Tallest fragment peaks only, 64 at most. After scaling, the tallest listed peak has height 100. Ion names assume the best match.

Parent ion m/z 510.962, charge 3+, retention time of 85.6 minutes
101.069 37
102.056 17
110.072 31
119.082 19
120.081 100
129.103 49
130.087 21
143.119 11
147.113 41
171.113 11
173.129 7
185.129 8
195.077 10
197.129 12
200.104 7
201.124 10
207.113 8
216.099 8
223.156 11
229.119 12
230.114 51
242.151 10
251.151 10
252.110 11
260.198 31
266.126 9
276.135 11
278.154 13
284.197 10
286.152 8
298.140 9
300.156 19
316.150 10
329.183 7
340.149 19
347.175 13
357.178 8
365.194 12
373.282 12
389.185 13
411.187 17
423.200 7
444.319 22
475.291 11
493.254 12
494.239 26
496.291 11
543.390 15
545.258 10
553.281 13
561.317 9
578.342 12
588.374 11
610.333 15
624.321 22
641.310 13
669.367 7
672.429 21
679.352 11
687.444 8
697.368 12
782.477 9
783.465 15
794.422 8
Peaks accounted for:
147.113: y1
260.198: y2
475.291: y4
588.374: y5
687.444: y6
286.152: b2
496.291: b4
610.333: b5
697.368: b6
129.103: y1-H2O
130.087: y1-NH3
365.194: b3-H2O
679.352: b6-H2O
669.367: a6
329.183: int ITN
102.056: imm(E)
120.081: imm(F)
Sequence: REPLNSFVITNIK 0.99
Intensity explained: 36% | Bonds covered: 9 of 12 | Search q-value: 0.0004 | Precursor neutral mass: 1529.864 Da

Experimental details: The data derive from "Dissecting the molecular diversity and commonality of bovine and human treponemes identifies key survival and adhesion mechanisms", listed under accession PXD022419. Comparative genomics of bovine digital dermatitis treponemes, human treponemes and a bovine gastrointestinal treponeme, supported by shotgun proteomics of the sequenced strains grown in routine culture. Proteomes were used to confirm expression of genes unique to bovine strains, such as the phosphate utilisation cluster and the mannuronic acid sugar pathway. Protease: trypsin. Tandem mass spectra were obtained on Q Exactive.